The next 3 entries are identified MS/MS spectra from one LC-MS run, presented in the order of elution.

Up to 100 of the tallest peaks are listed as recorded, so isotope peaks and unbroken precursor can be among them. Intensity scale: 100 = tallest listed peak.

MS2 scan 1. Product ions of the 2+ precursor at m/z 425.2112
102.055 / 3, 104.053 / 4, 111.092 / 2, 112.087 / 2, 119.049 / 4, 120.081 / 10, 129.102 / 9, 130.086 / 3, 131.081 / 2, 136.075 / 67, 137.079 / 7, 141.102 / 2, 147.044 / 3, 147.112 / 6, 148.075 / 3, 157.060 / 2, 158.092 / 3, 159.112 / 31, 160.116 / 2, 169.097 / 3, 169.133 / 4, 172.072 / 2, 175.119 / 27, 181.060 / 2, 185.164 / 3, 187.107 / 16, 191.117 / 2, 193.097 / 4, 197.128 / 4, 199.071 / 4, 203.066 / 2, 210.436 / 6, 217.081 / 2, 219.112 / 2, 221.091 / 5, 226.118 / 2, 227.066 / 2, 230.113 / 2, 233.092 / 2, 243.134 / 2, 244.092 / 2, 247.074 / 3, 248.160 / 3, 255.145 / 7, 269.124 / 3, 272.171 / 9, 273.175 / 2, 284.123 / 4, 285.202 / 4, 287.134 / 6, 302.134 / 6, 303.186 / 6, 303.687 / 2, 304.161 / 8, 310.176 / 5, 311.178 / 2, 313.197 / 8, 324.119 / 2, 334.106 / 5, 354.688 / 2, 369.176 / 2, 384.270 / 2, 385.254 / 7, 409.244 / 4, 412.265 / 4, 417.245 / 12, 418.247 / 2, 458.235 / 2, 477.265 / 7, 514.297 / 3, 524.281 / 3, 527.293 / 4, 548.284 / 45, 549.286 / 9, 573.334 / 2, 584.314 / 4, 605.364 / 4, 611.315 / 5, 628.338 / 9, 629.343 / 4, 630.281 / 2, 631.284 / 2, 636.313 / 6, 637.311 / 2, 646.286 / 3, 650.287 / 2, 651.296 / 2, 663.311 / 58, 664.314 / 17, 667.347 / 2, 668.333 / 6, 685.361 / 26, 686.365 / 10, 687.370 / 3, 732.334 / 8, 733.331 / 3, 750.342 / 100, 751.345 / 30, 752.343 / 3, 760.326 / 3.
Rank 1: VSDMIER
Chance of being right: 99%
Other candidates: none found
Molecular formula: C34H60N10O13S
Precursor mass error: +1.9 ppm
Cleavages seen: 6 of 6
Measured neutral mass: 848.408 Da
Interpreted peaks: Imm-E = 102.06, Imm-M = 104.05, Imm-R-NH3 = 112.09, y1-NH3 = 158.09, a2 = 159.11, a2 iso1 = 160.12, b2-H2O = 169.10, y1 = 175.12, b2 = 187.11, SD internal = 203.07, IE internal = 243.13, DM internal = 247.07, b3-H2O = 284.12, y2-NH3 = 287.13, b3 = 302.13, y2 = 304.16, SDM internal = 334.11, y3 = 417.25, y3 iso1 = 418.25, y4 = 548.28, y4 iso1 = 549.29, y5-NH3 = 646.29, y5 = 663.31, y5 iso1 = 664.31, y6-H2O = 732.33, y6-H2O iso1 = 733.33, y6 = 750.34, y6 iso1 = 751.35, y6 iso2 = 752.34

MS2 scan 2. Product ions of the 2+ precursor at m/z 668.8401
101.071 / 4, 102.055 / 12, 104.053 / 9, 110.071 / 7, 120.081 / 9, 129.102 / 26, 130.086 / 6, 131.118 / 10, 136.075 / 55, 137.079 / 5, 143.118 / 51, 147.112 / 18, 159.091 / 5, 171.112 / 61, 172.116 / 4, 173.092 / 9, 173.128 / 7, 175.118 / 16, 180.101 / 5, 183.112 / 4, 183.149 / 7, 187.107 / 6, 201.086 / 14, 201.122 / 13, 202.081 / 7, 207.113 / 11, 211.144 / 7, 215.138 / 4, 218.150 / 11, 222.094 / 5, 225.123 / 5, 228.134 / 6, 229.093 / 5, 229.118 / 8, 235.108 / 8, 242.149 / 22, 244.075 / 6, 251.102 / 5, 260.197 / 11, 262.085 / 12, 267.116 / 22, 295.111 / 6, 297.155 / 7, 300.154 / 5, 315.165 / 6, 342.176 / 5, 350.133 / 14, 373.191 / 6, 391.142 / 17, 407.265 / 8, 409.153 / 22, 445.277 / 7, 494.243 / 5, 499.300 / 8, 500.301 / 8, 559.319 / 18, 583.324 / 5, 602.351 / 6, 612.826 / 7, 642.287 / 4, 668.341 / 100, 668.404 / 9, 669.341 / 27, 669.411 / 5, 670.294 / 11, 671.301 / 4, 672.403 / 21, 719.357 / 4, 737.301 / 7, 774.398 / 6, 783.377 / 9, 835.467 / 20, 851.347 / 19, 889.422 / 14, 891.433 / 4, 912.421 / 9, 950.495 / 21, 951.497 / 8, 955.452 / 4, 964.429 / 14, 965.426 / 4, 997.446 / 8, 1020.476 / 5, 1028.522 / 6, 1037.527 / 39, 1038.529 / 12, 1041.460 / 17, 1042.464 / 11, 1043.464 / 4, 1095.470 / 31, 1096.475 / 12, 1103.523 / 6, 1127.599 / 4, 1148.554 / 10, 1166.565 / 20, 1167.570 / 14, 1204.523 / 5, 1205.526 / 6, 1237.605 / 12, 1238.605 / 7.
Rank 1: VAESDYLNNIAK
Chance of being right: 99%
Other candidates: none found
Molecular formula: C58H93N15O21
Precursor mass error: -1.0 ppm
Cleavages seen: 10 of 11
Measured neutral mass: 1335.666 Da
Interpreted peaks: Imm-E = 102.06, y1-H2O = 129.10, y1-NH3 = 130.09, Imm-Y = 136.08, Imm-Y iso1 = 137.08, a2 = 143.12, y1 = 147.11, b2 = 171.11, b2 iso1 = 172.12, y2-NH3 = 201.12, y2 = 218.15, b3 = 300.15, LNN internal = 342.18, y4 = 445.28, y5 = 559.32, y6 = 672.40, y7 = 835.47, y8 = 950.50, y8 iso1 = 951.50, y9 = 1037.53, y9 iso1 = 1038.53, y10-H2O = 1148.55, y10 = 1166.57, y10 iso1 = 1167.57, y11 = 1237.61, y11 iso1 = 1238.61

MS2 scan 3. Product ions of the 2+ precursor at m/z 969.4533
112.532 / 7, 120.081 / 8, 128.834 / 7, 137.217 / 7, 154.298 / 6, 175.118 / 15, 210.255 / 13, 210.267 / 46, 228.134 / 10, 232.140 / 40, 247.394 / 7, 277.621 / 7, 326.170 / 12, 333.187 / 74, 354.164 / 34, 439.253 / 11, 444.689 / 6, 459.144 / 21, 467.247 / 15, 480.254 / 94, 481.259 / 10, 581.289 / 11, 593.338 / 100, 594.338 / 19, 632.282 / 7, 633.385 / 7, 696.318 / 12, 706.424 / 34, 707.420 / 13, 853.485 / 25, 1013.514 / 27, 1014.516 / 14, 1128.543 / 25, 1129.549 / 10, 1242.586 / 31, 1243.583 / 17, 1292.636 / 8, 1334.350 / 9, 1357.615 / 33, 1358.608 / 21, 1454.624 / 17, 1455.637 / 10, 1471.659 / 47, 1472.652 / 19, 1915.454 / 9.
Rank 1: (-17.03)-QELLNDNDC(+57.02)FILFTGR
Chance of being right: 99%
Other candidates: none found
Molecular formula: C85H128N22O28S
Precursor mass error: -3.5 ppm
Cleavages seen: 13 of 15
Measured neutral mass: 1936.892 Da
Interpreted peaks: Imm-F = 120.08, y1 = 175.12, LN internal = 228.13, y2 = 232.14, a3 = 326.17, y3 = 333.19, b3 = 354.16, a4 = 439.25, NDND internal = 459.14, b4 = 467.25, y4 = 480.25, y4 iso1 = 481.26, b5 = 581.29, y5 = 593.34, y5 iso1 = 594.34, b6 = 696.32, y6 = 706.42, y7 = 853.49, y8 = 1013.51, y8 iso1 = 1014.52, y9 = 1128.54, y9 iso1 = 1129.55, y10 = 1242.59, y10 iso1 = 1243.58, y11 = 1357.62, y11 iso1 = 1358.61, y12-NH3 = 1454.62, y12-NH3 iso1 = 1455.64, y12 = 1471.66, y12 iso1 = 1472.65

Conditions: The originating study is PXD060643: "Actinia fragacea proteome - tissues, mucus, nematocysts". Sample origin: Actinia fragacea. Sample conditions: material: nematocysts; extract: SDT buffer protein extract, trypsin digest. Peptides were generated by digestion with trypsin. The measurements were made on Q Exactive HF.